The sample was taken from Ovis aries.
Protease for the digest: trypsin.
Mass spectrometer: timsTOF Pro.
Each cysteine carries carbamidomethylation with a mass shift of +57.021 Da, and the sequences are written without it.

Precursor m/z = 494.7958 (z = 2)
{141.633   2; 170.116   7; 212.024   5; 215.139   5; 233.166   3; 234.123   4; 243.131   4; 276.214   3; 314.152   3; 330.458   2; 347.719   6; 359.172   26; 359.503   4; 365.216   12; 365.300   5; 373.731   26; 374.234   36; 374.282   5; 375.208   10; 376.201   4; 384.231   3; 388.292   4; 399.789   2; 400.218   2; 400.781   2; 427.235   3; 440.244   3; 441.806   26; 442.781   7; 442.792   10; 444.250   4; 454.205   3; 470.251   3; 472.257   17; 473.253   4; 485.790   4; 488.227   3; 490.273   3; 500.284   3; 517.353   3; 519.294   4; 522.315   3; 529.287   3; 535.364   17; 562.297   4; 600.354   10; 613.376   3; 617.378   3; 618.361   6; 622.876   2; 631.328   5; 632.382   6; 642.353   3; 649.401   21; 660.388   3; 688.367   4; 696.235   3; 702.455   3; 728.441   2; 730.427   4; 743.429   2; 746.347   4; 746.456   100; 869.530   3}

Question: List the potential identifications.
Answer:
#1 ELPNFLKK (90%)

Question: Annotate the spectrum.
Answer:
215.14,a2
243.13,b2
359.17,int(PNF)
365.22,y6-17^2
373.73,y6^2
388.29,y3
472.26,int(LPNF)
485.79,parent-18^2
517.35,y4-18
535.36,y4
600.35,int(PNFLK)
632.38,y5-17
649.40,y5
746.46,y6

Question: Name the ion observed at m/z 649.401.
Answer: At m/z 649.401: y5, corresponding to the last 5 residues (NFLKK), charge 1+.